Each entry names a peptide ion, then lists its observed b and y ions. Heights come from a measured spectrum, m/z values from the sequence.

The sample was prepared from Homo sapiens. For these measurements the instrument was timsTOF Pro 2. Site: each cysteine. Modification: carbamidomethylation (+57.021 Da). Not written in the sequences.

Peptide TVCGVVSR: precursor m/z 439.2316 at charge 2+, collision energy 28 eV
(262.151,25%) = y2 / (361.219,29%) = y3 / (460.288,30%) = y4
(517.309,76%) = y5 / (677.340,100%) = y6 / (703.344,22%) = b7
(776.408,5%) = y7

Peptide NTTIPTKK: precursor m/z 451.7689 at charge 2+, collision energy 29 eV
(216.098,1%) = b2 / (275.208,6%) = y2 / (317.146,10%) = b3
(376.255,6%) = y3 / (473.308,100%) = y4 / (586.392,18%) = y5
(628.330,4%) = b6 / (687.440,15%) = y6 / (756.425,3%) = b7
(788.488,9%) = y7

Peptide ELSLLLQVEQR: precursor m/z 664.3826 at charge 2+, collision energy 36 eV
(243.134,56%) = b2 / (303.178,16%) = y2 / (330.166,61%) = b3
(432.220,45%) = y3 / (443.250,30%) = b4 / (531.289,35%) = y4
(556.334,91%) = b5 / (659.347,86%) = y5 / (772.431,100%) = y6
(885.515,79%) = y7 / (998.599,14%) = y8 / (1085.631,86%) = y9

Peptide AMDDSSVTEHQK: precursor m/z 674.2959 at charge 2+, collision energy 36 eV
(275.171,100%) = y2 / (318.112,39%) = b3 / (412.230,72%) = y3
(433.139,22%) = b4 / (541.273,19%) = y4 / (642.321,50%) = y5
(706.271,35%) = b7 / (741.389,35%) = y6 / (807.319,22%) = b8
(828.421,76%) = y7 / (915.453,31%) = y8 / (1030.480,9%) = y9
(1145.507,60%) = y10

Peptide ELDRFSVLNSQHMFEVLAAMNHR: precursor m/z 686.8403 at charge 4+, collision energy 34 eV
(279.134,44%) = y4(2+) / (314.653,61%) = y5(2+) / (350.171,69%) = y6(2+)
(406.713,80%) = y7(2+) / (426.221,39%) = y3 / (557.261,73%) = y4
(628.298,95%) = y5 / (661.330,36%) = b5 / (699.336,100%) = y6
(713.857,23%) = b12(2+) / (728.353,28%) = y12(2+) / (748.362,52%) = b6
(779.378,28%) = b13(2+) / (792.382,15%) = y13(2+) / (812.420,34%) = y7
(847.431,32%) = b7 / (852.912,7%) = b14(2+) / (892.920,21%) = y15(2+)
(911.488,12%) = y8 / (917.433,79%) = b15(2+) / (960.515,31%) = b8
(966.967,52%) = b16(2+) / (1023.509,39%) = b17(2+) / (1040.531,14%) = y9
(1059.028,37%) = b18(2+) / (1074.558,7%) = b9 / (1187.599,7%) = y10
(1289.648,6%) = b11 / (1455.698,12%) = y12

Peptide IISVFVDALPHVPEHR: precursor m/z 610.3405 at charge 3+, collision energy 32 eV
(312.178,79%) = y2 / (387.704,84%) = y6(2+) / (436.230,48%) = y7(2+)
(441.220,58%) = y3 / (492.772,66%) = y8(2+) / (528.291,48%) = y9(2+)
(538.273,73%) = y4 / (585.804,71%) = y10(2+) / (635.339,41%) = y11(2+)
(637.342,48%) = y5 / (758.407,41%) = y13(2+) / (774.401,15%) = y6
(801.923,100%) = y14(2+) / (871.453,42%) = y7 / (984.537,24%) = y8
(1055.574,39%) = y9 / (1170.601,23%) = y10 / (1269.670,24%) = y11

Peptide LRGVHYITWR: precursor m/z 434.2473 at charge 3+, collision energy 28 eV
(270.192,39%) = b2 / (282.174,65%) = b5(2+) / (327.214,58%) = b3
(361.198,60%) = y2 / (363.706,49%) = b6(2+) / (426.282,100%) = b4
(462.246,96%) = y3 / (516.275,25%) = y8(2+) / (563.341,99%) = b5
(575.330,83%) = y4 / (726.405,53%) = b6 / (738.393,10%) = y5
(1031.542,31%) = y8

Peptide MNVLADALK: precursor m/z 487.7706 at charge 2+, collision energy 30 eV
(246.091,14%) = b2 / (260.197,11%) = y2 / (331.234,36%) = y3
(345.159,22%) = b3 / (446.261,24%) = y4 / (458.243,6%) = b4
(517.298,100%) = y5 / (630.382,76%) = y6 / (729.451,25%) = y7
(843.493,29%) = y8

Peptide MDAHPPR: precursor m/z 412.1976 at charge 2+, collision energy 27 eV
(247.075,28%) = b2 / (272.172,31%) = y2 / (318.112,8%) = b3
(369.224,100%) = y3 / (455.171,25%) = b4 / (506.283,27%) = y4
(577.320,23%) = y5 / (692.347,20%) = y6

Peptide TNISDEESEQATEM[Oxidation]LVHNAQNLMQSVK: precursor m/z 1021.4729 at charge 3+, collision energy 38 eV
(329.182,10%) = b3 / (416.214,22%) = b4 / (474.253,43%) = y8(2+)
(531.241,24%) = b5 / (635.322,23%) = y11(2+) / (660.284,12%) = b6
(705.396,10%) = y6 / (789.326,62%) = b7 / (814.916,26%) = y14(2+)
(929.961,26%) = y16(2+) / (965.480,43%) = y17(2+) / (1022.942,60%) = b18(2+)
(1094.030,51%) = y19(2+) / (1133.459,23%) = b10 / (1137.546,57%) = y20(2+)
(1202.068,56%) = y21(2+) / (1204.496,51%) = b11 / (1266.589,12%) = y22(2+)
(1324.102,26%) = y23(2+) / (1367.618,100%) = y24(2+) / (1424.160,42%) = y25(2+)
(1458.653,24%) = b26(2+)

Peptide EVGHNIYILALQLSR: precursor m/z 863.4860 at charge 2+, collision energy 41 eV
(262.151,16%) = y2 / (423.199,38%) = b4 / (503.294,100%) = y4
(537.242,33%) = b5 / (616.378,32%) = y5 / (650.326,58%) = b6
(687.415,28%) = y6 / (800.499,68%) = y7 / (813.389,68%) = b7
(913.583,14%) = y8 / (926.473,14%) = b8 / (1039.557,13%) = b9
(1076.646,28%) = y9 / (1189.730,55%) = y10 / (1223.678,29%) = b11
(1303.773,14%) = y11 / (1497.854,50%) = y13